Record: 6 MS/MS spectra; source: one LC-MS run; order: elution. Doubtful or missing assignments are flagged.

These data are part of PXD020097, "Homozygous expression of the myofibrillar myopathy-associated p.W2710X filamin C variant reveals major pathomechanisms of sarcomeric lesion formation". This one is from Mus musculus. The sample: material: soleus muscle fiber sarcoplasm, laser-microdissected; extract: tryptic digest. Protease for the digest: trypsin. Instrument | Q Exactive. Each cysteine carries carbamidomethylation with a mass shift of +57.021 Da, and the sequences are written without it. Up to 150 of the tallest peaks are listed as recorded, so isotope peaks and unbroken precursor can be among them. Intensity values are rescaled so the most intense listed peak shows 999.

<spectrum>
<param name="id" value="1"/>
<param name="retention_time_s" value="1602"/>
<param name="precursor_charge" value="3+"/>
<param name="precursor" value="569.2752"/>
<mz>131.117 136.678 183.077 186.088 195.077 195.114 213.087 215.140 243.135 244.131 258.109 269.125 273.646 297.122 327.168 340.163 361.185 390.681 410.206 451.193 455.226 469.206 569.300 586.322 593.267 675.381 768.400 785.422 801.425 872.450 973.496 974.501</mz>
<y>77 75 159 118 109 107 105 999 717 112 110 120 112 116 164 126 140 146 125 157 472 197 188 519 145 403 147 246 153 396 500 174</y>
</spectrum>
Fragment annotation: -
Possible peptides: unidentified

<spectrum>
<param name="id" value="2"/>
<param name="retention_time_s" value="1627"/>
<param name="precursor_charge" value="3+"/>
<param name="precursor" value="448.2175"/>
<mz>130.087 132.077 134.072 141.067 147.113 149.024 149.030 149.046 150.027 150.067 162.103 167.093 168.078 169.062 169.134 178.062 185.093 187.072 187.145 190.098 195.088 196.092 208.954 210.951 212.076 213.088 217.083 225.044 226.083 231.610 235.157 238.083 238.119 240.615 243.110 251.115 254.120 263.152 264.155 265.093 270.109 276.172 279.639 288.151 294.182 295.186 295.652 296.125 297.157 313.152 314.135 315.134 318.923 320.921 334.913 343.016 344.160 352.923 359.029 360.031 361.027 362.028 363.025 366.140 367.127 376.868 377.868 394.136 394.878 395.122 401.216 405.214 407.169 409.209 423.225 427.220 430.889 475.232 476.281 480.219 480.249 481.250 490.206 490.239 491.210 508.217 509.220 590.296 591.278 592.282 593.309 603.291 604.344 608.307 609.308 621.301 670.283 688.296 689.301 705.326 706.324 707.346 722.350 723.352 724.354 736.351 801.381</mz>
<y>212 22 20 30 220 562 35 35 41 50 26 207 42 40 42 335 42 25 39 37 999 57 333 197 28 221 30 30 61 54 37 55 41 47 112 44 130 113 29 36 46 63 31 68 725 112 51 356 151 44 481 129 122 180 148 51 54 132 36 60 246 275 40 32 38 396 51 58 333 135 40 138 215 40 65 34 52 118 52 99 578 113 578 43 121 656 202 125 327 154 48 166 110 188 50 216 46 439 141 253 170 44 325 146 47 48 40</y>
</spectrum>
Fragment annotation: -
Possible peptides: no peptide assigned

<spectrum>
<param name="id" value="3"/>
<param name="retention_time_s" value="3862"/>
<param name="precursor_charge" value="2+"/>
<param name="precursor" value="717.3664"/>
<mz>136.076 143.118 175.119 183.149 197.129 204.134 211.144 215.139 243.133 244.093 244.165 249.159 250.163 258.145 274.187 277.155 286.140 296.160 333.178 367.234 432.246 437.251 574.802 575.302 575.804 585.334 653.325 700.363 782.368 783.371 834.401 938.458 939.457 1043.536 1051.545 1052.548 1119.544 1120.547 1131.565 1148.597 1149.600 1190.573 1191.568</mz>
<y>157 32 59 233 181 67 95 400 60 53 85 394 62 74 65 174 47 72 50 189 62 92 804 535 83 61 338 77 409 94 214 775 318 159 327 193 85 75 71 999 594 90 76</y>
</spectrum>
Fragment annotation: -
Possible peptides: none found

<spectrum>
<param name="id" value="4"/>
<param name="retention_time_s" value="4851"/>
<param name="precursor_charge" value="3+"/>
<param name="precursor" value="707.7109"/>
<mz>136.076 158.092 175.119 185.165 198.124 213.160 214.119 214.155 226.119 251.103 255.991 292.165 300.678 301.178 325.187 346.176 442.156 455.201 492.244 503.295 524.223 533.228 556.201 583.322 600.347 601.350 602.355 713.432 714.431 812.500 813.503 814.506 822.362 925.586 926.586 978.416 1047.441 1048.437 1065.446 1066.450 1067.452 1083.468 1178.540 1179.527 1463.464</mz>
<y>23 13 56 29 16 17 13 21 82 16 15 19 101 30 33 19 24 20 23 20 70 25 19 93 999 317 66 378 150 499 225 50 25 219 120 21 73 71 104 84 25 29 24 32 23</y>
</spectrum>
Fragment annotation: 175.119 [y1 +R] | 503.295 [y4 +QVT] | 600.347 [y5 +P] | 300.678 [y5++] | 713.432 [y6 +I] | 812.500 [y7 +V] | 925.586 [y8 +L] | 251.103 [b2 +YS] | 492.244 [b4 +IQ] | 822.362 [b7 +NTD] | 1083.468 [b10 +SSS] | 158.092 [y1-NH3] | 583.322 [y5-NH3] | 292.165 [y5-NH3++] | 346.176 [b3-H2O] | 978.416 [b9-H2O] | 1065.446 [b10-H2O] | 1178.540 [b11-H2O] | 1179.527 [b11-NH3] | 185.165 [LV-CO internal] | 198.124 [PQ-CO internal] | 213.160 [LV internal] | 226.119 [PQ internal] | 325.187 [PQV internal] | 136.076 [immonium Y] | 301.178 [y5++ iso1] | 601.350 [y5 iso1] | 602.355 [y5 iso2] | 714.431 [y6 iso1] | 813.503 [y7 iso1] | 814.506 [y7 iso2] | 926.586 [y8 iso1] | 1066.450 [b10-H2O iso1] | 1067.452 [b10-H2O iso2]
Possible peptides:
- YSIQNTDSSSLLVIPQVTR (confidence 99%)

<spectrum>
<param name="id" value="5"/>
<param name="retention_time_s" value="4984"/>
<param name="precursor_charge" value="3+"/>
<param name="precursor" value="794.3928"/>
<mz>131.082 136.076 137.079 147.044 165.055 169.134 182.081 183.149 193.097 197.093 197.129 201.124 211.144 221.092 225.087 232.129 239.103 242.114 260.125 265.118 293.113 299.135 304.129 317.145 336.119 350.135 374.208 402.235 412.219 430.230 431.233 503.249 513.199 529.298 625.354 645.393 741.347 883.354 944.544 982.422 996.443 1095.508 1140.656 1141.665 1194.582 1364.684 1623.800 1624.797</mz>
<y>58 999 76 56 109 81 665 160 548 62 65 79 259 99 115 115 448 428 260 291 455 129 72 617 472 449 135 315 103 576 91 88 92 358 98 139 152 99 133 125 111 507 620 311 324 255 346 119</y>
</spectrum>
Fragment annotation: -
Possible peptides: no peptide assigned

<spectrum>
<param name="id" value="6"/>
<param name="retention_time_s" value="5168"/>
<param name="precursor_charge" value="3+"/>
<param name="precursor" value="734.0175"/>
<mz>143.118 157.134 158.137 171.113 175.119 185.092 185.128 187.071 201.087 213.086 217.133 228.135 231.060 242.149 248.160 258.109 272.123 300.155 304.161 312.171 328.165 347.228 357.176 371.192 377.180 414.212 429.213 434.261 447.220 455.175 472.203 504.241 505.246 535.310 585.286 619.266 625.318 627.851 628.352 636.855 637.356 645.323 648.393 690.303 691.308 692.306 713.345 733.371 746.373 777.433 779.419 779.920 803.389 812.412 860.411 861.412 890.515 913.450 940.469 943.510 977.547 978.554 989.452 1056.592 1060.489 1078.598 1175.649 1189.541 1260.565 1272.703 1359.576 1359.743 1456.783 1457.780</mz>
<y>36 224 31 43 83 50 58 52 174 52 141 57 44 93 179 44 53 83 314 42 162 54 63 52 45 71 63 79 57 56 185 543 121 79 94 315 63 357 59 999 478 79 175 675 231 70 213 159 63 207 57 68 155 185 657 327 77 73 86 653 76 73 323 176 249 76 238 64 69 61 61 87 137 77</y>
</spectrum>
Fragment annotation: -
Possible peptides: no confident match
A peptide near this m/z would explain some peaks: ALDPFTTPSPPTSLEITSVTK, 3+, precursor 734.72. Ions: 185.128 [b2] | 248.160 [y2] | 300.155 [b3] | 347.228 [y3] | 434.261 [y4] | 535.310 [y5] | 645.323 [b6] | 648.393 [y6] | 746.373 [b7] | 777.433 [y7] | 890.515 [y8] | 977.547 [y9] | 1078.598 [y10] | 1175.649 [y11] | 1272.703 [y12] | 1359.743 [y13] | 1456.783 [y14]